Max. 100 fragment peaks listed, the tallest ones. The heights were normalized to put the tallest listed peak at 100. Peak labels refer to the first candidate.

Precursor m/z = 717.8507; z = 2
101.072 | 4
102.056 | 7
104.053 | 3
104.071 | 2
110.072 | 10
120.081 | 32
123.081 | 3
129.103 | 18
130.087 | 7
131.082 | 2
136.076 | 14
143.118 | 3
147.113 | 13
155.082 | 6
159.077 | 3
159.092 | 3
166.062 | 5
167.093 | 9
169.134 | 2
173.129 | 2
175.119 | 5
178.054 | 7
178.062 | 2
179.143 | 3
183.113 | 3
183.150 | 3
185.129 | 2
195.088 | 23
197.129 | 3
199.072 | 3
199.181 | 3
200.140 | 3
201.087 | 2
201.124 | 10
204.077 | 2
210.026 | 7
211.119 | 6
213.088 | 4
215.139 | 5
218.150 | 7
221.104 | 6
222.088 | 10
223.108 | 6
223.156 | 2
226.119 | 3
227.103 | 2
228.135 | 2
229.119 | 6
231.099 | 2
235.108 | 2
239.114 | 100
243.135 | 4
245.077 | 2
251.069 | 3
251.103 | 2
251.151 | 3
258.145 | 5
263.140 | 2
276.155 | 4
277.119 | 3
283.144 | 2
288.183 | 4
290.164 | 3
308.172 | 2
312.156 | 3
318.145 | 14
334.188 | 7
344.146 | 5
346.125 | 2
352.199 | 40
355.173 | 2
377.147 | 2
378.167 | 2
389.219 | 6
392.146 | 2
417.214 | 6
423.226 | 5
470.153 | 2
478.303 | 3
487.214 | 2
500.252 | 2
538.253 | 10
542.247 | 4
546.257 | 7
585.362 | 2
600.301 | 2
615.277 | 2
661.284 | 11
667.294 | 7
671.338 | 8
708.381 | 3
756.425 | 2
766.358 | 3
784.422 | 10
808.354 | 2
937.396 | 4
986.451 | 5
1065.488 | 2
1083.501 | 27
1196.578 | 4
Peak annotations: nothing assigned
Best hit: unidentified
Measured neutral mass: 1433.687 Da

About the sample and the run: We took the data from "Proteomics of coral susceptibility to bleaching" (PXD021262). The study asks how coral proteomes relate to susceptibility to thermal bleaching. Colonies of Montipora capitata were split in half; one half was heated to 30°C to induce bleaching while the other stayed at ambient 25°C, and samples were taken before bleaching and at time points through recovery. Recorded for this sample: organism: Montipora capitata; material: coral tissue and skeletal matrix. Proteins were proteolysed with trypsin. How were the spectra acquired? On Q Exactive, using HCD.